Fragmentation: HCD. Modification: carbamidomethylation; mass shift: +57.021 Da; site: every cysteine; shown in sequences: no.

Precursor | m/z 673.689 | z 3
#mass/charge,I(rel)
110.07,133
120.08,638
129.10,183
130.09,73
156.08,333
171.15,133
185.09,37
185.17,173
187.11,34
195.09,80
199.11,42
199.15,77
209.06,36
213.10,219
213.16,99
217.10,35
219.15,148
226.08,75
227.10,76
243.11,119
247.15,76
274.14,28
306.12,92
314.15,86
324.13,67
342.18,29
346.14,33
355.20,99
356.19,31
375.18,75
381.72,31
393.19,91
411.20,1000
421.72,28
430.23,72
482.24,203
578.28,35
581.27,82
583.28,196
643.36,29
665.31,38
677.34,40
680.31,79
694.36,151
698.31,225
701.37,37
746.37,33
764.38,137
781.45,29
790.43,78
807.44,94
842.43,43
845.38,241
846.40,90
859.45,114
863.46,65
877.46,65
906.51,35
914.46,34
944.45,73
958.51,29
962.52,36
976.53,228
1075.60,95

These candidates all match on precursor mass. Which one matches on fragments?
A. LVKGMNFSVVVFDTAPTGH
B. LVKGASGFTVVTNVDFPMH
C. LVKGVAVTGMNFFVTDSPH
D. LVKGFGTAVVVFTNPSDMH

LVKGMNFSVVVFDTAPTGH, listed as A. b and y ions that find a matching peak: 15 for A, 2 for B, 2 for C and 2 for D.

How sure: 99%
Annotated peaks:
  110.07 H immonium
  120.08 F immonium
  156.08 y1
  171.15 int. VV-CO
  185.17 a2
  187.11 int. SV
  195.09 y2-H2O
  199.11 int. PT
  199.15 int. VV
  213.10 y2
  213.16 b2
  219.15 int. VF-CO
  247.15 int. VF
  314.15 y3
  393.19 y4-H2O
  411.20 y4
  430.23 b8-H2O^2
  482.24 y5
  583.28 y6
  643.36 b6
  680.31 y7-H2O
  698.31 y7
  790.43 b7
  845.38 y8
  859.45 b8-H2O
  877.46 b8
  944.45 y9
  958.51 b9-H2O
  976.53 b9
  1075.60 b10